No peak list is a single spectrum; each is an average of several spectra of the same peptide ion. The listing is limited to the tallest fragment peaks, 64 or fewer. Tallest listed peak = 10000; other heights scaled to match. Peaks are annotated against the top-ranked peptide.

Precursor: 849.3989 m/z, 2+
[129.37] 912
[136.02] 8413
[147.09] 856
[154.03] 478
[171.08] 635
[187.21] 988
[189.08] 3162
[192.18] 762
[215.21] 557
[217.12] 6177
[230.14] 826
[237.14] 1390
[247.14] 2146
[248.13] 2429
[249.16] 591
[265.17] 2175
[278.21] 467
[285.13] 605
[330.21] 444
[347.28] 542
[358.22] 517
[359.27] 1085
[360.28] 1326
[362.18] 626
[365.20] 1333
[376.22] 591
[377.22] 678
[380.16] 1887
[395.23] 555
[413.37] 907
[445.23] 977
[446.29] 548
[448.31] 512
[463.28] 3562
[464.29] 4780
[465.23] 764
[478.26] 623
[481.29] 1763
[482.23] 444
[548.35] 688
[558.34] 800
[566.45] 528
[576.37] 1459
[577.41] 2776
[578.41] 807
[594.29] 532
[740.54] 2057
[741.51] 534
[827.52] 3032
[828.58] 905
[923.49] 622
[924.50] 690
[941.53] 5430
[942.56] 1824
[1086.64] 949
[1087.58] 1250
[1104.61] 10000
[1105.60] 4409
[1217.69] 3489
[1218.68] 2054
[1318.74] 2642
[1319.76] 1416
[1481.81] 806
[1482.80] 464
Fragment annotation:
136.02 → immonium Y
147.09 → y1+
189.08 → a2+
217.12 → b2+
230.14 → y2-H2O+
248.13 → y2+
359.27 → y3-H2O+
360.28 → y3-NH3+
362.18 → b3-H2O+
377.22 → y3+
380.16 → b3+
463.28 → b4-H2O+
464.29 → y4+
465.23 → y4+ isotope
481.29 → b4+
482.23 → b4+ isotope
566.45 → a5+
576.37 → b5-H2O+
577.41 → y5+
578.41 → y5+ isotope
594.29 → b5+
740.54 → y6+
827.52 → y7+
828.58 → y7+ isotope
923.49 → y8-H2O+
924.50 → y8-NH3+
941.53 → y8+
942.56 → y8+ isotope
1086.64 → y9-H2O+
1087.58 → y9-NH3+
1104.61 → y9+
1105.60 → y9+ isotope
1217.69 → y10+
1218.68 → y10+ isotope
1318.74 → y11+
1319.76 → y11+ isotope
1481.81 → y12+
1482.80 → y12+ isotope
Peptide call: SEYTLYNSYLSETK
Match confidence: 99%
Not ruled out: none
Elemental formula: C76H112N16O28
Calculated mass: 1696.7832 Da
Residues whose order the peaks leave open: S1-E2

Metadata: Species sampled: Zea mays. Ions fragmented via HCD. Expect fragment mass errors of up to 0.5 m/z.